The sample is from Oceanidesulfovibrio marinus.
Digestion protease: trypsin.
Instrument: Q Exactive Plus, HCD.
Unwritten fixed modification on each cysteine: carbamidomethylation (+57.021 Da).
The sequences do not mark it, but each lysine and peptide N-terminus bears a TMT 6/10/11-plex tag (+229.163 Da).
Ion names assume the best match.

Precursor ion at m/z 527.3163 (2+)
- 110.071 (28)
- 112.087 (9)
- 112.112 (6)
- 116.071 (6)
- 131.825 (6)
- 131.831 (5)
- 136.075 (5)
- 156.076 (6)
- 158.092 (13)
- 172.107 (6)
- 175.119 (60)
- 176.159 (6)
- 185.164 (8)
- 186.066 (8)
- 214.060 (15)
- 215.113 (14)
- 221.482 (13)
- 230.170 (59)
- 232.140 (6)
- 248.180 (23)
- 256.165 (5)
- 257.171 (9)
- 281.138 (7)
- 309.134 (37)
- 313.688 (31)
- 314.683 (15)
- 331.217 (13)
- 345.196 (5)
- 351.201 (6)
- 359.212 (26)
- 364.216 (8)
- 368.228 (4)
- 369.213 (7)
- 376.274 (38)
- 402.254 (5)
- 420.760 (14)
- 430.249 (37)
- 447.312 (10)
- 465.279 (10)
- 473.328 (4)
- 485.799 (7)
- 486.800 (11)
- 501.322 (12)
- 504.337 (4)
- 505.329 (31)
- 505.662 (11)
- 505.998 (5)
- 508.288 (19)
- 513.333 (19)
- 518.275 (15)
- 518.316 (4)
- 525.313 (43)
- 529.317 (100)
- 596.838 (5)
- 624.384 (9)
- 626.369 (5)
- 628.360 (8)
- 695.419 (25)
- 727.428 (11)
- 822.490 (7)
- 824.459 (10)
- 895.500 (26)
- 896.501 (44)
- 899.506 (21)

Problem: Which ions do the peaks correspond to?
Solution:
m/z 112.087: imm(R-17)
m/z 158.092: y1-17
m/z 175.119: y1
m/z 215.113: y2-17
m/z 230.170: cleaved tag
m/z 232.140: y2
m/z 331.217: a1
m/z 351.201: int(PPVG)
m/z 359.212: b1
m/z 402.254: a2
m/z 430.249: b2
m/z 501.322: a3
m/z 508.288: y5-17
m/z 525.313: y5
m/z 529.317: b3
m/z 624.384: y6
m/z 626.369: b4
m/z 695.419: y7
m/z 822.490: b6

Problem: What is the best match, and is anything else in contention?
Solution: EAVPPVGR (high, 99%)